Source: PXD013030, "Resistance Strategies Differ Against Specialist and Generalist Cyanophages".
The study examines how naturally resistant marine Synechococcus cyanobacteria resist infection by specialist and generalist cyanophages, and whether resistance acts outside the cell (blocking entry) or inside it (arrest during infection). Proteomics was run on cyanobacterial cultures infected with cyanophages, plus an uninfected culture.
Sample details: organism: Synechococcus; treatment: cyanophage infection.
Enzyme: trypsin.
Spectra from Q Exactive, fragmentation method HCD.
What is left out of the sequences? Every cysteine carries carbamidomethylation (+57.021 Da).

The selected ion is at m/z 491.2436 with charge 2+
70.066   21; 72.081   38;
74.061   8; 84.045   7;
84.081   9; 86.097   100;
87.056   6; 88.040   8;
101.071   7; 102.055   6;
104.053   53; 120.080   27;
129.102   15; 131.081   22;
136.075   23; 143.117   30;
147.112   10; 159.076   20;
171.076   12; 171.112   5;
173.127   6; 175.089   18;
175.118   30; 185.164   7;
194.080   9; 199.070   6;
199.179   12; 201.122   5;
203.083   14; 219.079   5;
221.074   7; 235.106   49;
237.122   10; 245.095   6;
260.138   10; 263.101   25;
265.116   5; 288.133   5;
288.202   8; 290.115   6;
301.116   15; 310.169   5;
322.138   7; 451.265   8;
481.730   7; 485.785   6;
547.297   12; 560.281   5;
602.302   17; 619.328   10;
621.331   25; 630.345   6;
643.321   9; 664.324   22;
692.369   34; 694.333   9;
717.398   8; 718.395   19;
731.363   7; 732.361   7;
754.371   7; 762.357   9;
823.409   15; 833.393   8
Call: SAMAEGLFR 0.95
Chemical formula: C42H68N12O13S; Monoisotopic mass: 980.4750 Da; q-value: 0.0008; Observed mass: 980.473 Da; Order not fixed by the main ion series: S1-A2, E5-F8
Explained peaks:
y1+ 175.12
y5+ 621.33
y6+ 692.37
y7+ 823.41
b2+ 159.08
b3+ 290.12
a2+ 131.08
immonium E-H2O 84.05
immonium L/I 86.10
immonium E 102.06
immonium M 104.05
immonium F 120.08